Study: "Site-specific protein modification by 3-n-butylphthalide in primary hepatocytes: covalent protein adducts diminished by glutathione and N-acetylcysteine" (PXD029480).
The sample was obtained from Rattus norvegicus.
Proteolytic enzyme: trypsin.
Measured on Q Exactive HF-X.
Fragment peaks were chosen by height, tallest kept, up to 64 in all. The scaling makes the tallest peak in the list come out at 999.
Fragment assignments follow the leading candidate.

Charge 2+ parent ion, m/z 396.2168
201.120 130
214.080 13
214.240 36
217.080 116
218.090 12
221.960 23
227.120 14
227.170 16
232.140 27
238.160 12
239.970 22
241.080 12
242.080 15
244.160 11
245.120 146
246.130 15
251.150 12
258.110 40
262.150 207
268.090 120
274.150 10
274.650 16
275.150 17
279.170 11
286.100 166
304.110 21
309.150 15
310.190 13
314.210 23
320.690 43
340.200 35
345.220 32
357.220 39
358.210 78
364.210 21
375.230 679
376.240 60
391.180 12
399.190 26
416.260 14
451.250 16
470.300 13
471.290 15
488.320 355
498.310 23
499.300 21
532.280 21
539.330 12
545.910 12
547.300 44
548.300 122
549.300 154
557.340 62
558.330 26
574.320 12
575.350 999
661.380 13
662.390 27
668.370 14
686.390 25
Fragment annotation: y2 +SR 262.150, y3 +L 375.230, y4 +I 488.320, y5 +S 575.350, b2 +DT 217.080, b3 +S 304.110, y2-NH3 245.120, y3-H2O 357.220, y3-NH3 358.210, y4-H2O 470.300, y4-NH3 471.290, y5-H2O 557.340, y5-NH3 558.330, y5-H2O^2 279.170, b3-H2O 286.100, b4-H2O 399.190, internal-SI 201.120
Ranking:
* DTSILSR | 90%
Elemental formula: C32H58N10O13
Monoisotopic mass: 790.4185 Da
Precursor error: +0.7 ppm
Matched intensity: 72%
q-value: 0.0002
Precursor neutral mass: 790.419 Da
Specificity: one end was not made by the enzyme
Residues the ladder does not order: D1-T2, S6-R7